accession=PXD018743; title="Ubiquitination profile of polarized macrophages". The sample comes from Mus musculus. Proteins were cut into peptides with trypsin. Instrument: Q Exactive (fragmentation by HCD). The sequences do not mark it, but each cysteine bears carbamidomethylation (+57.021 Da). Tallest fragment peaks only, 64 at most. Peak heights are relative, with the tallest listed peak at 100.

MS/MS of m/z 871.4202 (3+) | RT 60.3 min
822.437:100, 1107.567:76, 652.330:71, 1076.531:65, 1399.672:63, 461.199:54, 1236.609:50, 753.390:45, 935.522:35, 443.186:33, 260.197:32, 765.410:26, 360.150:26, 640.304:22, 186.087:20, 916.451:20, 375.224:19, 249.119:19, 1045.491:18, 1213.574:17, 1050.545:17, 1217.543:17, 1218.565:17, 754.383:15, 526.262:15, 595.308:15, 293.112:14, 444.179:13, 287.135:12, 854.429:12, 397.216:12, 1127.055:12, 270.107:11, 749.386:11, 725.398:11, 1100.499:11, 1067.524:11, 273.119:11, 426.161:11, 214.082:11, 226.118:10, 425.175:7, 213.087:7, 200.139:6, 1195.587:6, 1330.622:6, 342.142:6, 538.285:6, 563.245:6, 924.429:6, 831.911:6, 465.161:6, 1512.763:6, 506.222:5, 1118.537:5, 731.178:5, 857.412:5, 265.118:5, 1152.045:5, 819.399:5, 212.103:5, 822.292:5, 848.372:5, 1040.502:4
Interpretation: SSGQTPGK[GG]ENIYEGDLGLGGYDLK
Confidence: 0.99
Calculated mass: 2611.2402 Da
Matched intensity: 78%
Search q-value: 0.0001
From protein: Sodium/hydrogen exchanger 9 (Slc9a9, Q8BZ00)
Residues: 610-633
Assignments: internal GQ 186.087 | b3-H2O+ 214.082 | y2+ 260.197 | internal YE-CO 265.118 | internal SGQ 273.119 | internal GQT 287.135 | internal YE 293.112 | b4-H2O+ 342.142 | b4+ 360.150 | y3+ 375.224 | internal PGK[GG] 397.216 | b5-H2O+ 443.186 | b5+ 461.199 | internal YEGD 465.161 | internal PGK[GG]E 526.262 | y4+ 538.285 | y5+ 595.308 | internal PGK[GG]EN 640.304 | y6+ 652.330 | internal PGK[GG]ENI 753.390 | y7+ 765.410 | y8+ 822.437 | b8+ 857.412 | b17++ 924.429 | y9+ 935.522 | y10+ 1050.545 | y19-H2O++ 1067.524 | y19++ 1076.531 | b10+ 1100.499 | y11+ 1107.567 | y20-NH3++ 1118.537 | y20++ 1127.055 | b11+ 1213.574 | y12+ 1236.609 | y13+ 1399.672 | y14+ 1512.763